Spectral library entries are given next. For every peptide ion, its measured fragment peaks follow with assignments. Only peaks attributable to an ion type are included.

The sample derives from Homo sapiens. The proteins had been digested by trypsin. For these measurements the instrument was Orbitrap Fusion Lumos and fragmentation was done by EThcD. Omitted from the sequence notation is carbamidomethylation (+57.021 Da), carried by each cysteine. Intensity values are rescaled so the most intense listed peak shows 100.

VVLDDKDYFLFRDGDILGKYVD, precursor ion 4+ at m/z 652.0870
199.144	40 [b2]
453.234	36 [y8-NH3^2]
483.245	100 [c8^2]
574.278	68 [y19^4]
581.292	43 [y5]
617.812	43 [z11^2]
687.403	56 [c6]
743.063	42 [c19^3]
803.065	36 [y20^3]
803.399	66 [y20^3 iso1]
821.423	39 [z14^2]
830.439	48 [c21^3]
902.952	29 [z15^2]
906.468	27 [z8]
908.447	30 [c15^2]
956.478	37 [b16^2]
960.468	42 [z16^2]
965.492	58 [c8]
1024.516	24 [z17^2]
1050.042	51 [c18^2]
1082.027	32 [z18^2]
1082.531	50 [z18^2 iso1]
1114.089	57 [c19^2]
1225.649	23 [c10]
1235.627	23 [z11+H]
1372.712	54 [c11]
Estimated confidence: 0.99

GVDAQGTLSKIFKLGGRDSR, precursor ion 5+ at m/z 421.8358
157.097	19 [b2]
246.132	27 [z2]
343.162	14 [b4]
436.745	45 [z8^2]
471.220	17 [b5]
487.767	19 [c10^2]
488.245	41 [c5]
510.279	53 [z9^2]
540.310	38 [z15^3]
544.309	21 [c11^2]
545.268	100 [c6]
545.649	15 [y15^3]
566.821	25 [z10^2]
582.672	37 [c17^3]
606.675	27 [z17^3]
617.843	67 [c12^2]
621.014	26 [c18^3]
630.867	15 [z11^2]
645.017	34 [z18^3]
646.315	19 [c7]
650.025	76 [c19^3]
681.890	65 [c13^2]
738.432	31 [c14^2]
744.386	18 [z7]
759.399	25 [c8]
766.943	33 [c15^2]
781.449	22 [z14^2]
795.454	41 [c16^2]
846.431	60 [c9]
873.494	22 [z8+H]
974.526	63 [c10]
1024.559	21 [y19^2]
1087.610	14 [c11]
1234.676	14 [c12]
Estimated confidence: 0.99

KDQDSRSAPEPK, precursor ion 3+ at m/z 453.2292
129.102	24 [y1-H2O]
244.165	21 [y2]
261.155	52 [c2]
389.214	62 [c3]
436.199	22 [b8-NH3^2]
470.261	88 [y4]
504.241	100 [c4]
525.279	43 [z5]
541.297	36 [y5]
591.273	94 [c5]
612.312	42 [z6]
628.329	75 [y6]
Estimated confidence: 0.99